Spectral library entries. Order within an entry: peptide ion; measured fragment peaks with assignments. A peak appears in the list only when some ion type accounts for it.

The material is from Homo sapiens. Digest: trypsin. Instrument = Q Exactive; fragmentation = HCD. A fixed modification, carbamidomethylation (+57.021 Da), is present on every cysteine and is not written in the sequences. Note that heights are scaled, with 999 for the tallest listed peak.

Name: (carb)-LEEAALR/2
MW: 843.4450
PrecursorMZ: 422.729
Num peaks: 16
129.102 830 a1
157.097 453 b1
158.092 45 y1-NH3
175.119 303 y1
241.082 22 EE-H2O internal
258.145 15 a2
259.092 76 EE internal
286.139 119 b2
288.203 18 y2
413.250 24 y4-NH3
415.183 67 b3
430.277 511 y4
541.309 126 y5-H2O
542.294 14 y5-NH3
559.319 991 y5
688.361 999 y6
Posterior probability: 85%